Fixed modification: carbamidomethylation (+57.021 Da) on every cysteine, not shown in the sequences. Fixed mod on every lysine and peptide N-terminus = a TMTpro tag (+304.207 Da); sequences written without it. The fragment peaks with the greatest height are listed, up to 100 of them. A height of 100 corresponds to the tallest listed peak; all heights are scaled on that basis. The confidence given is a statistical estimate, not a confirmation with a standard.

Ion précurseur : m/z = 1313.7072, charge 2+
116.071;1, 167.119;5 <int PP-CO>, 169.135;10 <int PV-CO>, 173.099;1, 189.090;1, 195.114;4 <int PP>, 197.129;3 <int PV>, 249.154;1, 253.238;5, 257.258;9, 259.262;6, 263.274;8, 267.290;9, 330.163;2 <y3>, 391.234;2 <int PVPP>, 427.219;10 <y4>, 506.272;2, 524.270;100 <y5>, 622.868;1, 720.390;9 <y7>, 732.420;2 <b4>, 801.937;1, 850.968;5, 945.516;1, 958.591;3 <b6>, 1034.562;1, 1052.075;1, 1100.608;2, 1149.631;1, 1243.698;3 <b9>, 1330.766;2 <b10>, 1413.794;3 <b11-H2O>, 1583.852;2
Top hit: EALNIIGDISTSTVSTPVPPPVD
Confidence: very likely, 90%
Molecular formula: C110[13C]7H193N25[15N]2O40
Calculated monoisotopic mass: 2625.4074 Da
Precursor error: -2.9 ppm
Bond coverage: 8 of 22

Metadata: The sample analysed here came from Cricetulus griseus. Sample details: run type: fraction series; strain: CHO-K1 GS; material: cells; extract: tryptic peptides, high pH reversed-phase fraction; fraction: fraction 3. The digestion used trypsin. The instrument used was timsTOF Pro.